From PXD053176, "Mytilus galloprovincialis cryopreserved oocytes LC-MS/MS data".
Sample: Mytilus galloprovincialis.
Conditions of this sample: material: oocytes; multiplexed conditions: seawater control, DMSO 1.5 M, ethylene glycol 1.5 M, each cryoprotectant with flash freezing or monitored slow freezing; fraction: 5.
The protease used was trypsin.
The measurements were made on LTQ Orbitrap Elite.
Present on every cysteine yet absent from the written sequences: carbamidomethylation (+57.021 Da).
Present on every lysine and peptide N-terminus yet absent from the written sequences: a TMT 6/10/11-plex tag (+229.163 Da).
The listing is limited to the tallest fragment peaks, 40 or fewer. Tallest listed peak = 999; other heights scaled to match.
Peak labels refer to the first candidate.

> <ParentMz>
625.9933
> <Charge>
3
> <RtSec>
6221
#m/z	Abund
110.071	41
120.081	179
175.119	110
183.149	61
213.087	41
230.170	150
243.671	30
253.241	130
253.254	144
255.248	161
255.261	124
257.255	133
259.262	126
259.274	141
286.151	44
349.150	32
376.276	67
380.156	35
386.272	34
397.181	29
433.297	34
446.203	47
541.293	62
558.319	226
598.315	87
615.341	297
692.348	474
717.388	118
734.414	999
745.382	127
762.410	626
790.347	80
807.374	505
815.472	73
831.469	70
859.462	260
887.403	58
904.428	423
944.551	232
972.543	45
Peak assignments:
175.119,y1
692.348,y6
807.374,y7
904.428,y8
386.272,b1
558.319,b3
615.341,b4
762.410,b5
859.462,b6
972.543,b7
286.151,y2-NH3
790.347,y7-NH3
887.403,y8-NH3
541.293,b3-NH3
598.315,b4-NH3
745.382,b5-NH3
734.414,a5
831.469,a6
944.551,a7
213.087,PN[+0.9840] internal
120.081,imm F
230.170,tag ion
Matches:
1. RGDGFPLPN[+0.9840]GGFQQR (secure, 98%)
Modifications: deamidation on N9 | Precursor error: -0.5 ppm | Matched intensity: 77% | Order taken from the database: G2-D3, G10-Q14